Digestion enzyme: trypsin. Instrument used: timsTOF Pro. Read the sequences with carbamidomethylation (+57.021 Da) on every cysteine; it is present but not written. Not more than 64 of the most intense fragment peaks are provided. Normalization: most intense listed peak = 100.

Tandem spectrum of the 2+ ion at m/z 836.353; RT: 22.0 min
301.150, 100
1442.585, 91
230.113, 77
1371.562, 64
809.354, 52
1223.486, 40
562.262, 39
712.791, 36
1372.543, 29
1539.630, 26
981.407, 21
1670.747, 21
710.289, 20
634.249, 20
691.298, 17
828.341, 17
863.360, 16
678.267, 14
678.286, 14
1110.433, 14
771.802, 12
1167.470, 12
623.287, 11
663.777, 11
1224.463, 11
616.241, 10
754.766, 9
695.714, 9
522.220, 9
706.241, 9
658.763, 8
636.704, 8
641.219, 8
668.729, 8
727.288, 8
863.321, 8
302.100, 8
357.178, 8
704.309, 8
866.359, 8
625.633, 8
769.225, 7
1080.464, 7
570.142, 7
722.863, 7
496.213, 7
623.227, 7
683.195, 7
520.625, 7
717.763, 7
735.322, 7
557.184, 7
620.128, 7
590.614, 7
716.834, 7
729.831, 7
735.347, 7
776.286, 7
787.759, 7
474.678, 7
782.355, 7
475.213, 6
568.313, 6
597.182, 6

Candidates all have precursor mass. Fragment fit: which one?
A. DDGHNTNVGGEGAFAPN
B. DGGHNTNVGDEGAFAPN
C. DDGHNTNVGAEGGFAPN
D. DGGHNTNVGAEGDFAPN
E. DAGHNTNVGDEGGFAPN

Answer: E (DAGHNTNVGDEGGFAPN).

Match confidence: 99%
Interpreted peaks: 230.113 (y2); 301.150 (y3); 562.262 (y6); 691.298 (y7); 863.360 (y9); 710.289 (b7); 809.354 (b8); 866.359 (b9); 981.407 (b10); 1110.433 (b11); 1167.470 (b12); 1371.562 (b14); 1442.585 (b15); 1539.630 (b16); 712.791 (b15-H2O^2+); 302.100 (int(GDE))